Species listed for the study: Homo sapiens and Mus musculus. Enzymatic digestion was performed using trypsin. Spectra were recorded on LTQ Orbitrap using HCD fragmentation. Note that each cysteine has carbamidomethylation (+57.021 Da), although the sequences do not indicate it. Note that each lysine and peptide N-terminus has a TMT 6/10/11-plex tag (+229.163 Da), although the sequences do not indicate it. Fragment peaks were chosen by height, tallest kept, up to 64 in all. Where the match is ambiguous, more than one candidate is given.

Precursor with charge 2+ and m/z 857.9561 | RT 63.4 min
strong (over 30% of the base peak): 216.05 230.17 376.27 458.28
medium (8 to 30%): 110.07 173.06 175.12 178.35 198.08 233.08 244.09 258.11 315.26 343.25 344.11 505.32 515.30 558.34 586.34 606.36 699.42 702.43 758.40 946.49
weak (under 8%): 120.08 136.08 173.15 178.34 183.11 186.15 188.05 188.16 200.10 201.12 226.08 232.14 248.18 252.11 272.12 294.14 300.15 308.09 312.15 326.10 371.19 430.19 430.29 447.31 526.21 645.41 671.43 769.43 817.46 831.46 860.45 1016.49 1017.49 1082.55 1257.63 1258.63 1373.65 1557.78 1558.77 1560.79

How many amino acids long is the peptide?
Peptide length = 11 residues.

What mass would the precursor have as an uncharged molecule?
Multiplying (m/z − 1.00728) by 2 gives a neutral mass of 1713.898 Da.

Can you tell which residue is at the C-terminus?
Lysine (K).

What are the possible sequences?
#1 LDGALCSYTEK (prob. 0.99)

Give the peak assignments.
376.27 y1 +K | 505.32 y2 +E | 606.36 y3 +T | 769.43 y4 +Y | 1016.49 y6 +CS | 1257.63 y9 +GAL | 343.25 b1 +L | 458.28 b2 +D | 515.30 b3 +G | 586.34 b4 +A | 699.42 b5 +L | 946.49 b7 +CS | 315.26 a1 | 430.29 a2 | 558.34 a4 | 671.43 a5 | 244.09 int DGA | 136.08 Y immonium | 230.17 tag ion

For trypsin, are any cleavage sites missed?
Missed sites: 0.